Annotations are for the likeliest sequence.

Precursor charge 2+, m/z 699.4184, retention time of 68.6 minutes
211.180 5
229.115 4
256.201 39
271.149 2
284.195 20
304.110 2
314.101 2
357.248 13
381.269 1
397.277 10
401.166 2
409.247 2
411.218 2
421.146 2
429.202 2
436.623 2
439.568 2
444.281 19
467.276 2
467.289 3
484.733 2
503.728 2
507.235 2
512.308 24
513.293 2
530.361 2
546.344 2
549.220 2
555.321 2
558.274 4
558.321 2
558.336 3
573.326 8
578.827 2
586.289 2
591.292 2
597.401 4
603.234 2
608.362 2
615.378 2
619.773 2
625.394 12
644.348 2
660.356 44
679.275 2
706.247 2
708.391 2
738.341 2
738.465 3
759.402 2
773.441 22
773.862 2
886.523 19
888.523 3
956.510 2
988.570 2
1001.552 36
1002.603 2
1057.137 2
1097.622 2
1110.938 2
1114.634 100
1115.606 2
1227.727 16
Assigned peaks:
| m/z | ion |
|---|---|
| 256.20 | a2 |
| 284.20 | b2 |
| 357.25 | y3 |
| 397.28 | b3 |
| 401.17 | internal-SESP |
| 444.28 | y4 |
| 512.31 | b4 |
| 555.32 | y5-18 |
| 573.33 | y5 |
| 625.39 | b5 |
| 660.36 | y6 |
| 738.47 | b6 |
| 773.44 | y7 |
| 886.52 | y8 |
| 1001.55 | y9 |
| 1097.62 | y10-17 |
| 1114.63 | y10 |
| 1227.73 | y11 |
First choice: [Carbamidomethyl]-IILDLISESPIK
Probability: 0.80

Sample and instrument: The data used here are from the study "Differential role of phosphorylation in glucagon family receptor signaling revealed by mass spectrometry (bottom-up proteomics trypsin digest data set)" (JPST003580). Sample from Homo sapiens. The sample: strain: FreeStyle 293-F; material: cells; treatment: biotinylated GCGR agonist; dose: 1 µM; time: 10 min. Digestion of the proteins employed trypsin.